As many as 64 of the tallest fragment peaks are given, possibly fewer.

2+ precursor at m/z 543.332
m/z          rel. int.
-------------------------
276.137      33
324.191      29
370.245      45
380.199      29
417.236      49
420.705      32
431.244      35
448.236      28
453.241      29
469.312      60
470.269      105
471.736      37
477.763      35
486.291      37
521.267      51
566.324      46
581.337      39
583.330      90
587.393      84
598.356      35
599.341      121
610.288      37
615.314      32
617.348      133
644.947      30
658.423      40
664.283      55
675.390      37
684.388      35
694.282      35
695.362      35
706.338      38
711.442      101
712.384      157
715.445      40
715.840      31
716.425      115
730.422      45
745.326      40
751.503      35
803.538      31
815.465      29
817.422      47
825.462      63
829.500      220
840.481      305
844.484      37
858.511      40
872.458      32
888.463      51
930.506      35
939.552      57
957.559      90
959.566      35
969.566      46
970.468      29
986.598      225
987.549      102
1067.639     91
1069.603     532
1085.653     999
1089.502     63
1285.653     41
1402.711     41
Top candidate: AGKEVLLEVK - 0.30; alternatively [Carbamidomethyl]-LGLEKLDLK - 0.15; alternatively other - 0.55
Another sequence also explains some of the peaks.
Interpreted peaks (top candidate): 1085.65 is prec, 840.48 is b8, 829.50 is y7, 711.44 is b7, 939.55 is b9, 581.34 is b6-NH3, 598.36 is b6

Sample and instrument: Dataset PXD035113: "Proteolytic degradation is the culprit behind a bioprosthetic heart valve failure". Organism: Homo sapiens. Protein digestion was performed with trypsin. Spectra from maXis.